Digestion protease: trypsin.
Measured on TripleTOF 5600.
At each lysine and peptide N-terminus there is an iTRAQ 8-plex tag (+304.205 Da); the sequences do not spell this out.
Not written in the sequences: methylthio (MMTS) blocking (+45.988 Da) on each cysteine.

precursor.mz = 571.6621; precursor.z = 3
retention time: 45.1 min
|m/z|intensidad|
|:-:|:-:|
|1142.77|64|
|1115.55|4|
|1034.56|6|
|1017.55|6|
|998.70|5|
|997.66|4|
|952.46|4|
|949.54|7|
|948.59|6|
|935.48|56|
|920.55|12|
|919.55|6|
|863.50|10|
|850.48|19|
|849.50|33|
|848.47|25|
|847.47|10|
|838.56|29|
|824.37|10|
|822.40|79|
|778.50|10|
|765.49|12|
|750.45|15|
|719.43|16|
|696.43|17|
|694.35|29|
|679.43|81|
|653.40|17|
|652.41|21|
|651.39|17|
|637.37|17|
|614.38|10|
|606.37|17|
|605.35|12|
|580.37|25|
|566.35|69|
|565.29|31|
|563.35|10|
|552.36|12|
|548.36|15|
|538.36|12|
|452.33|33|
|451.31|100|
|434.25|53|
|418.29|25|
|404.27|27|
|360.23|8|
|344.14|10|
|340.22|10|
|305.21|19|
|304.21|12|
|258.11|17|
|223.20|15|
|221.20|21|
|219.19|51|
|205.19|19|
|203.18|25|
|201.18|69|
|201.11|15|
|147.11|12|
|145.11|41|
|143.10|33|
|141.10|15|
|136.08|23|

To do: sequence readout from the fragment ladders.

Given a precursor m/z of 571.6621 and a charge of 3+, the neutral mass equals 1711.964 Da.

The y ions, taken from the C-terminus, build up from water plus a proton (19.018):
y1 451.31: +432.29 = K(+304.21)
y2 566.35: +115.04 = D
y3 679.43: +113.08 = L/I
y4 778.50: +99.07 = V
From the last y ion up to MH+: 934.47 = an open gap

b ions: N-terminus first, starting mass one proton (1.007):
b1 434.25: +433.24 = E with the terminal +304.21
b2 565.29: +131.04 = M
b3 694.35: +129.06 = E
b4 822.40: +128.05 = Q
b5 935.48: +113.08 = L/I
b6 1034.56: +99.08 = V
Difference between MH+ less water and the last b ion: 660.40 = an open gap

This spectrum was matched to EMEQLVLDK, which has a computed mass of 1711.964 Da. The ladders do not distinguish L from I.

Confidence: 0.99
Ions assigned:
ion	m/z
y1	451.31
y2	566.35
y3	679.43
y3++	340.22
y4	778.50
b1	434.25
b2	565.29
b3	694.35
b4	822.40
b5	935.48
b6	1034.56
whole tag	305.21